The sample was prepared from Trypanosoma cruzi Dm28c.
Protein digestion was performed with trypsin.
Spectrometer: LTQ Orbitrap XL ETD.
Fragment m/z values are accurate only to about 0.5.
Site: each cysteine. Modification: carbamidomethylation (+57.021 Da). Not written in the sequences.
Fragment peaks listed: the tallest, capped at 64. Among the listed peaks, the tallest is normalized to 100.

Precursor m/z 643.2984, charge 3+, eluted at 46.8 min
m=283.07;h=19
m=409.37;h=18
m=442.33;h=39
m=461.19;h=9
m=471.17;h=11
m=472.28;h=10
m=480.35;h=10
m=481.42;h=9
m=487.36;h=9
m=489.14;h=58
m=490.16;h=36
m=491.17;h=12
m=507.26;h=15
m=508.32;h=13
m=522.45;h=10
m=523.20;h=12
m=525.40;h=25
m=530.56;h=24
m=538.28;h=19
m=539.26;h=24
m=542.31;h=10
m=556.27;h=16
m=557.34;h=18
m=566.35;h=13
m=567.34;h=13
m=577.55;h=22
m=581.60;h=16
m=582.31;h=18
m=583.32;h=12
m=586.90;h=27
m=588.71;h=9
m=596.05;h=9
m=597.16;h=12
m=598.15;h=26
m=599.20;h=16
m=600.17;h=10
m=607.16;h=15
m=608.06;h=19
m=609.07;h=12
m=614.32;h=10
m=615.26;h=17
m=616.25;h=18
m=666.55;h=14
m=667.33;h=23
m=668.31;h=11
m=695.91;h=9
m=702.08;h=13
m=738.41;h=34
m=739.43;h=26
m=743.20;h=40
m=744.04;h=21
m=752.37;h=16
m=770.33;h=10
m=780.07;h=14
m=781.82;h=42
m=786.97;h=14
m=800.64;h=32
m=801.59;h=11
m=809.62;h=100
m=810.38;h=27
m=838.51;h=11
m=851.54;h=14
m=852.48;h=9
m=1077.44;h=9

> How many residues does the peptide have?
Residues: 16.

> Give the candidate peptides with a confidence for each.
1. YFNTADHEVLAEEFSR [0.99]

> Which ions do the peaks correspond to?
409.37: y3+, 538.28: y4+, 539.26: b9++, 596.05: b10++, 597.16: b5+, 666.55: y11++, 667.33: y5+, 668.31: y5+ M+1, 695.91: b12++, 702.08: y12++, 738.41: y6+, 752.37: y13++, 800.64: y14-H2O++, 809.62: y14++, 851.54: y7+, 852.48: y7+ M+1, 1077.44: b9+

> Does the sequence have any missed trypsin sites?
It has none.

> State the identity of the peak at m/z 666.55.
m/z 666.55 corresponds to y11++, i.e. the last 11 residues (DHEVLAEEFSR), charge 2+.